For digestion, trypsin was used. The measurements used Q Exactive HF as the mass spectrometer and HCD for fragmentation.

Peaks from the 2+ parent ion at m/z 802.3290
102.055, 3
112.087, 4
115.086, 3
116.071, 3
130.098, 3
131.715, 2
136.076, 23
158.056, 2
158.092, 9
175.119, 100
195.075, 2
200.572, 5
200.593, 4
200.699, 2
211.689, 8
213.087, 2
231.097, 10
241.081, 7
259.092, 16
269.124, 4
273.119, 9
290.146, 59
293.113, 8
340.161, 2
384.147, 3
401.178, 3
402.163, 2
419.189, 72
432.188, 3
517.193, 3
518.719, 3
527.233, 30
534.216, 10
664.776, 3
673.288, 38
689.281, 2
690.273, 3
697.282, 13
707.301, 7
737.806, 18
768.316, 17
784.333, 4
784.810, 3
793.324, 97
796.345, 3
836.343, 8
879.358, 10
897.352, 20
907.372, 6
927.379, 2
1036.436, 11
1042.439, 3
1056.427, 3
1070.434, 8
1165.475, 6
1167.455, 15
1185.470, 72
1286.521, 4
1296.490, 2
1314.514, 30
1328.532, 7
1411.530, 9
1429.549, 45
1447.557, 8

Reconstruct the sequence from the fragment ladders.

The precursor m/z of 802.3290 at charge 2+ translates to a neutral mass of 1602.643 Da.

y fragments, read from the C-terminus, starting with one water and one proton (19.018):
y1 175.119: +156.101 = R
y2 290.146: +115.027 = D
y3 419.189: +129.043 = E
y4 534.216: +115.027 = D
y5 697.282: +163.066 = Y
y6 768.316: +71.034 = A
y7 897.352: +129.036 = E
What is left from the last y ion to MH+: 706.30 = unidentified residues

b ions in order from the N-terminus, measured from a proton (1.007):
b2 259.092: +258.085 = possibly E + E
b(n) 707.301: +448.209 = unidentified residues
b(n) 836.343: +129.042 = E
b(n) 907.372: +71.029 = A
b(n) 1070.434: +163.062 = Y
b(n) 1185.470: +115.036 = D
b(n) 1314.514: +129.044 = E
b(n) 1429.549: +115.035 = D
Mass difference, last b ion to MH+ minus H2O: 156.09 = R

These steps get as far as [258.085 Da][448.209 Da]EAYDEDR, leaving the gaps open.

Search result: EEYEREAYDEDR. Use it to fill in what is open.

- EE: calculated 258.085, observed 258.085
- YER: calculated 448.207, observed 448.209
The peptide's calculated mass is 1602.643 Da.

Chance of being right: 99%
Ion assignments: 175.119 -> y1+; 290.146 -> y2+; 419.189 -> y3+; 534.216 -> y4+; 697.282 -> y5+; 768.316 -> y6+; 897.352 -> y7+; 527.233 -> y8++; 673.288 -> y10++; 737.806 -> y11++; 259.092 -> b2+; 707.301 -> b5+; 836.343 -> b6+; 907.372 -> b7+; 1070.434 -> b8+; 1185.470 -> b9+; 1314.514 -> b10+; 1429.549 -> b11+; 158.092 -> y1-NH3+; 273.119 -> y2-NH3+; 401.178 -> y3-H2O+; 402.163 -> y3-NH3+; 517.193 -> y4-NH3+; 1036.436 -> y8-NH3+; 518.719 -> y8-NH3++; 1165.475 -> y9-NH3+; 1328.532 -> y10-NH3+; 664.776 -> y10-NH3++; 241.081 -> b2-H2O+; 690.273 -> b5-NH3+; 1167.455 -> b9-H2O+; 1411.530 -> b11-H2O+; 102.055 -> a1+; 231.097 -> a2+; 1286.521 -> a10+; 793.324 -> parent-H2O++; 293.113 -> int EY; 112.087 -> imm R-NH3; 136.076 -> imm Y